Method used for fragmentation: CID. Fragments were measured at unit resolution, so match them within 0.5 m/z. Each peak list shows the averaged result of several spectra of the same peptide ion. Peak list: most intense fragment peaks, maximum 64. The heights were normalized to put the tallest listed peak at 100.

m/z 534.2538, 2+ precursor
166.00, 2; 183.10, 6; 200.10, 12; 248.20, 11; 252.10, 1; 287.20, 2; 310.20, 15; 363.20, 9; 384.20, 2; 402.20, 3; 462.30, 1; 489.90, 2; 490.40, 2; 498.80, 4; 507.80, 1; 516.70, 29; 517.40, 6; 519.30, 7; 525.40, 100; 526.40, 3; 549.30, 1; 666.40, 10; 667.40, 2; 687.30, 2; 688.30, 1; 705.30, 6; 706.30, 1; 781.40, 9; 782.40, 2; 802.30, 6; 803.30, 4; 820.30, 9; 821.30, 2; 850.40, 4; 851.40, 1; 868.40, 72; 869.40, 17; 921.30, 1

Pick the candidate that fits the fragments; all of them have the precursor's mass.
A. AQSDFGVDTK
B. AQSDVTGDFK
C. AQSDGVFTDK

A

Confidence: 0.99
Matched peaks: y2 +TK 248.20, y3 +D 363.20, y4 +V 462.30, y5 +G 519.30, y6 +F 666.40, y7 +D 781.40, y8 +S 868.40, y9++ +Q 498.80, b2 +AQ 200.10, b3 +S 287.20, b4 +D 402.20, b5 +F 549.30, b7 +GV 705.30, b8 +D 820.30, y8-H2O 850.40, b2-NH3 183.10, b4-H2O 384.20, b7-H2O 687.30, b8-H2O 802.30, parent-H2O++ 525.40, y6 isotope 667.40, b7 isotope 706.30, y7 isotope 782.40, b8 isotope 821.30, y8 isotope 869.40